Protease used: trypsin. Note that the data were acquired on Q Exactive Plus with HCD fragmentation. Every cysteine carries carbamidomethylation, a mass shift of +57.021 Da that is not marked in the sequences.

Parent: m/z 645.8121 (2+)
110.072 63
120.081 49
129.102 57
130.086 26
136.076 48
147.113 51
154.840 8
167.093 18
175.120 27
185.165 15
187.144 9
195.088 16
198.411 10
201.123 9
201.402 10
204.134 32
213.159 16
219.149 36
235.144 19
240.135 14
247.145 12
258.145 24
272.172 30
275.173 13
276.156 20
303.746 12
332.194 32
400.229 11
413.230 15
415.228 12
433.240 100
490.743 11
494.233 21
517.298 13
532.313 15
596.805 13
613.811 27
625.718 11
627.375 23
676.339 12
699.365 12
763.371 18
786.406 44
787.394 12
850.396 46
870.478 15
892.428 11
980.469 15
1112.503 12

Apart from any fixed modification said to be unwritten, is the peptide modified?
Yes, it has oxidation on M9.

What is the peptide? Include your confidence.
#1 VFGHSSGPM[Oxidation]VEK, probability 99%

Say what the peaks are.
110.072 (immonium H) | 120.081 (immonium F) | 129.102 (y1-H2O) | 130.086 (y1-NH3) | 147.113 (y1) | 219.149 (a2) | 247.145 (b2) | 258.145 (y2-H2O) | 276.156 (y2) | 494.233 (y9²⁺) | 613.811 (prec-CH4SO²⁺) | 676.339 (y6) | 699.365 (y7-CH4SO) | 763.371 (y7) | 786.406 (y8-CH4SO) | 850.396 (y8)

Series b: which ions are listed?
b2.

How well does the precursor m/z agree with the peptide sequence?
Calculated m/z: 645.8110; error: +1.7 ppm.

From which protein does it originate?
FUN14 domain-containing protein 1 (FUNDC1, Q8IVP5), residues 36 to 47.